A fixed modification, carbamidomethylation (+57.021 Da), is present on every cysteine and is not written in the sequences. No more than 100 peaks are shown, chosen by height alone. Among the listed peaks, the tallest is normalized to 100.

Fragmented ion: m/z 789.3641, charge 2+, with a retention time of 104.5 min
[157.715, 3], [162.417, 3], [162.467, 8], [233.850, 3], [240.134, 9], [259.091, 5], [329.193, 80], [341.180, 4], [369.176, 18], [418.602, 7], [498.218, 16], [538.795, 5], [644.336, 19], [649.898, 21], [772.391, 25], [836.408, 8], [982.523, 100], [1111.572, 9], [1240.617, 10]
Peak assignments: 329.19 y3 +PGR, 644.34 y6 +SLD, 772.39 y8 +GA, 982.52 y10 +PL, 1111.57 y11 +E, 1240.62 y12 +E, 240.13 b3-H3PO4, 369.18 b4-H3PO4, 498.22 b5-H3PO4, 836.41 b9-H3PO4, 259.09 internal EE
Peptide: S[Phospho]LGEEPLGASLDPGR, strong
Mods: phosphorylation on S1
Calculated mass: 1576.7134 Da
Precursor mass error: +0.1 ppm
Share of listed intensity explained: 85%

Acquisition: The sample was taken from Carassius carassius. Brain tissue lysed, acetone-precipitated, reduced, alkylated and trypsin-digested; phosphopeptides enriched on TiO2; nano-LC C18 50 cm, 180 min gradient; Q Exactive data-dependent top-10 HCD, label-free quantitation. Conditions of this sample: material: brain; extract: phosphopeptides (TiO2 enrichment). The enzyme used for digestion was trypsin. Source instrument: Q Exactive.